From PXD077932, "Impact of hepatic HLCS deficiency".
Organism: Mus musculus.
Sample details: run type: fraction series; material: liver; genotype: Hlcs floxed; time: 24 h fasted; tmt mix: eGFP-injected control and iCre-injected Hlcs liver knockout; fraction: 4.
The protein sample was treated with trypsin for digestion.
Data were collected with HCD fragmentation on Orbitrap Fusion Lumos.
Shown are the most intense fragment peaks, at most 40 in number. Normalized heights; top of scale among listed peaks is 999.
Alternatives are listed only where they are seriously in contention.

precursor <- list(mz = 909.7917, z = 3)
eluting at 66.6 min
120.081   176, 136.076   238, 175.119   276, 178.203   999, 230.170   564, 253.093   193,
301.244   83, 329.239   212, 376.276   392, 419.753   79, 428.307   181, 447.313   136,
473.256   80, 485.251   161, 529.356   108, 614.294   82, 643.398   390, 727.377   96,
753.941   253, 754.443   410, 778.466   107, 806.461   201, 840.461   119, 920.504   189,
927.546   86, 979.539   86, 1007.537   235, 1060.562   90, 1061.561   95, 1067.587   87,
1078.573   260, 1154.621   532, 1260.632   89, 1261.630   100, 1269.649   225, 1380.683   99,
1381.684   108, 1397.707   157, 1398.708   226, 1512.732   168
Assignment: [TMT6plex]-VVTNYNSAHDQN[Deamidated]SNLLIEYFR
Chance of being right: 0.99
Other candidates: -
Chemical formula: C118[13C]4H184N31[15N]O39
Calculated mass: 2726.3503 Da
Mass error: +1.1 ppm
Explained intensity: 69%
Bond coverage: 18 of 20
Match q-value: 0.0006
Organism: Mus musculus
Neutral mass: 2726.353 Da
Order not fixed by the main ion series: N14-L15, Y19-F20
Interpreted peaks:
| m/z | ion |
|---|---|
| 120.081 | imm(F) |
| 136.076 | imm(Y) |
| 175.119 | y1 |
| 230.170 | intact tag |
| 253.093 | int(HD) |
| 301.244 | a1 |
| 329.239 | b1 |
| 428.307 | b2 |
| 485.251 | y3 |
| 529.356 | b3 |
| 614.294 | y4 |
| 643.398 | b4 |
| 727.377 | y5 |
| 778.466 | a5 |
| 806.461 | b5 |
| 840.461 | y6 |
| 920.504 | b6 |
| 979.539 | a7 |
| 1007.537 | b7 |
| 1060.562 | b8-18 |
| 1061.561 | b8-18+i |
| 1067.587 | y8 |
| 1078.573 | b8 |
| 1154.621 | y9 |
| 1269.649 | y10 |
| 1380.683 | y11-17 |
| 1381.684 | y11-17+i |
| 1397.707 | y11 |
| 1398.708 | y11+i |
| 1512.732 | y12 |